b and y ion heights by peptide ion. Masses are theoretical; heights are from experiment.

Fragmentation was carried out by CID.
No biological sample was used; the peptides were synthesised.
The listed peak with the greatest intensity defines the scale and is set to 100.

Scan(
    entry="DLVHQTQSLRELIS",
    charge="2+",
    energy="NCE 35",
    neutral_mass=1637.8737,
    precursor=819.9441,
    moz=np.array([229.118, 328.187, 332.218, 409.243, 455.225, 461.261, 465.246, 473.272, 589.817, 593.304, 617.362, 654.339, 656.354, 694.352, 705.889, 710.881, 730.446, 762.431, 767.423, 822.410, 909.442, 945.536, 1022.527, 1046.584, 1174.643, 1178.628, 1307.670, 1311.702, 1410.770, 1420.754]),
    int=np.array([0.08, 0.86, 0.26, 0.12, 0.45, 0.75, 4.24, 0.44, 4.31, 7.20, 6.37, 39.60, 14.16, 3.97, 2.39, 100.00, 4.46, 5.88, 94.73, 0.50, 1.70, 4.03, 3.21, 13.24, 8.60, 1.93, 1.16, 3.96, 0.27, 1.04]),
    assignment=["b2", "b3", "y3", "y7++", "b8++", "y4", "b4", "y8++", "b10++", "b5", "y5", "b11++", "y11++", "b6", "y12++", "b12++", "y6", "y13++", "b13++", "b7", "b8", "y8", "b9", "y9", "y10", "b10", "b11", "y11", "y12", "b12"]
)

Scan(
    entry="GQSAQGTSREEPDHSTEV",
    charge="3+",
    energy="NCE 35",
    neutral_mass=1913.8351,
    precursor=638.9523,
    moz=np.array([186.087, 247.129, 273.119, 344.151, 344.156, 348.177, 392.677, 435.209, 437.212, 457.199, 472.215, 501.734, 521.720, 529.237, 566.255, 572.267, 630.284, 643.286, 672.295, 687.294, 693.810, 722.321, 740.824, 784.340, 784.347, 786.350, 821.869, 834.864, 865.385, 873.417, 899.385, 913.390, 929.414, 1002.460, 1042.432, 1131.503, 1285.566]),
    int=np.array([2.12, 0.62, 1.58, 1.21, 1.21, 0.33, 2.65, 0.48, 2.14, 0.25, 1.83, 2.59, 0.46, 0.47, 8.60, 2.10, 6.94, 0.15, 0.31, 0.20, 2.43, 21.00, 0.98, 13.01, 13.01, 18.65, 37.67, 6.85, 100.00, 0.81, 42.26, 1.63, 0.24, 0.42, 0.98, 0.76, 0.03]),
    assignment=["b2", "y2", "b3", "y6++", "b4", "y3", "y7++", "y4", "b9++", "y8++", "b5", "b10++", "y9++", "b6", "b11++", "y5", "b7", "y11++", "b13++", "y6", "y12++", "y13++", "b14++", "b15++", "y7", "y14++", "y15++", "b16++", "y16++", "b9", "b17++", "y8", "y17++", "b10", "y9", "b11", "y11"]
)

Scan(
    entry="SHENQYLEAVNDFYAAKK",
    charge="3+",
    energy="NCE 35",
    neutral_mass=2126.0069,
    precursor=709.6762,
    moz=np.array([225.098, 275.208, 298.625, 346.245, 354.141, 364.211, 380.156, 417.282, 421.724, 436.698, 468.184, 478.745, 501.220, 528.280, 536.738, 563.798, 580.345, 586.273, 596.242, 628.320, 643.294, 684.862, 700.807, 727.414, 759.306, 766.393, 774.342, 830.422, 842.441, 855.873, 872.390, 887.444, 891.392, 926.910, 951.965, 956.484, 990.958, 1001.432, 1020.495, 1055.552, 1072.469, 1126.589, 1171.538, 1255.632, 1285.581, 1368.716, 1400.608, 1547.676, 1710.740, 1781.777, 1852.814]),
    int=np.array([10.68, 3.23, 2.21, 3.47, 6.93, 7.19, 3.26, 7.25, 2.95, 4.61, 3.79, 8.35, 12.41, 19.34, 12.66, 17.07, 13.81, 5.91, 19.54, 7.76, 4.00, 13.70, 72.41, 18.32, 20.85, 7.42, 5.11, 7.26, 23.00, 5.67, 19.13, 32.54, 8.76, 4.83, 100.00, 55.76, 5.90, 21.51, 1.98, 20.53, 25.63, 15.00, 8.18, 9.47, 0.52, 1.73, 2.10, 0.81, 0.59, 0.16, 0.10]),
    assignment=["b2", "y2", "b5++", "y3", "b3", "y6++", "b6++", "y4", "y7++", "b7++", "b4", "y8++", "b8++", "y9++", "b9++", "y10++", "y5", "b10++", "b5", "y11++", "b11++", "y12++", "b12++", "y6", "b6", "y13++", "b13++", "y14++", "y7", "b14++", "b7", "y15++", "b15++", "b16++", "y16++", "y8", "b17++", "b8", "y17++", "y9", "b9", "y10", "b10", "y11", "b11", "y12", "b12", "b13", "b14", "b15", "b16"]
)

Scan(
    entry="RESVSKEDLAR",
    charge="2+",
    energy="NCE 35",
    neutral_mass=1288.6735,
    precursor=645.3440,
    moz=np.array([246.156, 280.145, 286.151, 344.193, 359.240, 366.206, 373.183, 466.228, 472.251, 474.267, 502.772, 522.770, 558.288, 559.283, 567.293, 603.310, 687.378, 731.405, 816.421, 818.437, 917.505, 931.448, 1004.537, 1044.532, 1115.569, 1133.580]),
    int=np.array([3.41, 0.85, 4.02, 1.26, 80.37, 0.71, 1.83, 3.96, 5.46, 21.91, 2.51, 1.41, 5.11, 8.74, 2.65, 4.84, 6.95, 4.39, 16.38, 8.73, 3.57, 100.00, 12.49, 3.21, 22.47, 13.02]),
    assignment=["y2", "b5++", "b2", "b6++", "y3", "y6++", "b3", "b8++", "b4", "y4", "y9++", "b9++", "b10++", "b5", "y10++", "y5", "b6", "y6", "b7", "y7", "y8", "b8", "y9", "b9", "b10", "y10"]
)

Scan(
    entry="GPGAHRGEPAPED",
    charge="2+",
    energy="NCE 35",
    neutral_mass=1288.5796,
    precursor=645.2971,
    moz=np.array([263.087, 283.140, 360.140, 420.199, 430.212, 431.177, 465.731, 504.231, 514.257, 528.230, 539.749, 568.260, 576.300, 578.778, 633.322, 714.294, 762.364, 859.417, 870.395, 930.454, 1007.454, 1078.491, 1135.513, 1156.549]),
    int=np.array([1.36, 1.51, 64.70, 5.20, 1.71, 2.83, 9.91, 2.81, 8.86, 29.13, 2.43, 5.52, 6.94, 54.83, 5.11, 2.27, 53.76, 3.31, 5.03, 100.00, 9.33, 1.06, 2.38, 0.15]),
    assignment=["y2", "b4", "y3", "b5", "b9++", "y4", "b10++", "y9++", "b11++", "y5", "y10++", "y11++", "b6", "b12++", "b7", "y7", "b8", "b9", "y8", "b10", "y9", "y10", "y11", "b12"]
)

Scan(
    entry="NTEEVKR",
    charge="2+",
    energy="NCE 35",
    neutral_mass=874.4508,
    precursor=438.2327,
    moz=np.array([175.119, 216.098, 266.166, 303.214, 330.687, 345.140, 351.177, 381.211, 402.282, 474.183, 531.325, 573.251, 660.367, 701.346, 761.415]),
    int=np.array([18.62, 31.69, 1.52, 10.53, 9.75, 6.55, 0.54, 55.13, 24.33, 9.47, 53.96, 5.95, 100.00, 1.03, 5.88]),
    assignment=["y1", "b2", "y4++", "y2", "y5++", "b3", "b6++", "y6++", "y3", "b4", "y4", "b5", "y5", "b6", "y6"]
)

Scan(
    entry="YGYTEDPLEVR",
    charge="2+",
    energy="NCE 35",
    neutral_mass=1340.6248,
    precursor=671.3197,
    moz=np.array([221.092, 274.187, 307.187, 364.701, 384.155, 403.230, 429.222, 479.746, 485.203, 516.314, 561.277, 589.788, 613.367, 614.246, 728.394, 729.273, 826.325, 857.436, 939.409, 958.484, 1068.452, 1121.547, 1167.520, 1178.569]),
    int=np.array([4.70, 19.06, 0.37, 0.15, 20.24, 9.84, 0.13, 1.45, 13.53, 2.17, 45.56, 0.92, 100.00, 48.88, 87.30, 65.58, 0.34, 68.51, 7.53, 99.22, 18.81, 10.17, 8.00, 7.65]),
    assignment=["b2", "y2", "y5++", "y6++", "b3", "y3", "y7++", "y8++", "b4", "y4", "y9++", "y10++", "y5", "b5", "y6", "b6", "b7", "y7", "b8", "y8", "b9", "y9", "b10", "y10"]
)

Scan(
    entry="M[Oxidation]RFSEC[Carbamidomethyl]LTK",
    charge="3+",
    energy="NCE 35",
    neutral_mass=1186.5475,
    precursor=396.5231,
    moz=np.array([124.584, 147.113, 152.576, 181.126, 226.110, 248.160, 261.141, 269.626, 304.144, 325.663, 334.147, 361.245, 369.179, 414.162, 442.713, 451.212, 470.704, 521.228, 521.275, 538.244, 650.318, 667.287, 737.350, 827.317, 884.418, 940.402]),
    int=np.array([0.10, 7.37, 1.18, 1.75, 2.57, 22.06, 28.42, 10.38, 5.23, 15.86, 39.97, 46.88, 66.85, 19.46, 3.08, 14.36, 11.55, 100.00, 100.00, 11.87, 13.77, 11.05, 2.11, 2.53, 0.58, 0.28]),
    assignment=["y2++", "y1", "b2++", "y3++", "b3++", "y2", "y4++", "b4++", "b2", "y5++", "b5++", "y3", "y6++", "b6++", "y7++", "b3", "b7++", "b8++", "y4", "b4", "y5", "b5", "y6", "b6", "y7", "b7"]
)

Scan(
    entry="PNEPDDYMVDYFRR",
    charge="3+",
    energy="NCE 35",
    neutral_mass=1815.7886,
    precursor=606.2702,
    moz=np.array([175.119, 212.103, 321.180, 331.220, 341.146, 378.693, 428.227, 438.198, 478.288, 493.747, 553.225, 575.279, 632.793, 641.352, 668.252, 690.306, 738.832, 756.379, 803.354, 821.846, 831.316, 855.447, 860.375, 962.356, 986.488, 1061.424, 1149.551, 1176.451, 1264.578, 1379.605]),
    int=np.array([1.16, 8.23, 7.13, 0.40, 13.17, 0.97, 1.88, 0.71, 1.73, 4.42, 3.30, 29.20, 15.15, 4.36, 4.45, 10.33, 100.00, 1.49, 37.23, 2.26, 2.74, 1.80, 42.63, 0.87, 1.28, 0.28, 0.38, 1.06, 0.10, 0.06]),
    assignment=["y1", "b2", "y4++", "y2", "b3", "y5++", "y6++", "b4", "y3", "y7++", "b5", "y8++", "y9++", "y4", "b6", "y10++", "y11++", "y5", "y12++", "b13++", "b7", "y6", "y13++", "b8", "y7", "b9", "y8", "b10", "y9", "y10"]
)